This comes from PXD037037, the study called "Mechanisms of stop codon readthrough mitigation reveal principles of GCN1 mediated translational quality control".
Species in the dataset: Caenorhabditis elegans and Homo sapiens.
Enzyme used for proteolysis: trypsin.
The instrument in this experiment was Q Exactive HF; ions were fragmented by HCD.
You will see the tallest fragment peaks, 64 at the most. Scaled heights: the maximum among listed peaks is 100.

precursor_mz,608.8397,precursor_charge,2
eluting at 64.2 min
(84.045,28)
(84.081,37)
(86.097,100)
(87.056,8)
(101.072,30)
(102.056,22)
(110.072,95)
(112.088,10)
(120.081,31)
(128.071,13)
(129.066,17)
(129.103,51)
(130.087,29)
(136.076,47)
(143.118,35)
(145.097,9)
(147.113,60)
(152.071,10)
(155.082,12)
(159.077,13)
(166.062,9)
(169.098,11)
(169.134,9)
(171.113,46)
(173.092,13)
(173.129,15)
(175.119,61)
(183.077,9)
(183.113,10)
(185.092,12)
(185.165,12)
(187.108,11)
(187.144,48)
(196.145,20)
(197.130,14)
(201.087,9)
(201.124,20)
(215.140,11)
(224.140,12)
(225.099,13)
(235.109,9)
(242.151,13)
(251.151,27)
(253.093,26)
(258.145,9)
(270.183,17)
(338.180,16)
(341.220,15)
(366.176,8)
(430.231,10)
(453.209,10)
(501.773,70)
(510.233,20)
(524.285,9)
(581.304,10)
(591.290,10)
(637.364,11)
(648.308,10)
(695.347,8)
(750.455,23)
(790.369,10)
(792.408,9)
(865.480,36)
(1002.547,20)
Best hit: TIHDLLYK(cm)R
Confidence in the match: more likely than not, 75%
Next best: none
Measured neutral mass: 1215.665 Da
Peak identities:
y1	175.119
y3	524.285
y4	637.364
y5	750.455
y6	865.480
y7	1002.547
y7++	501.773
b2	215.140
b2-H2O	197.130
a2	187.144
internal-IHD	366.176
imm. L/I	86.097
imm. H	110.072
imm. R-NH3	112.088
imm. Y	136.076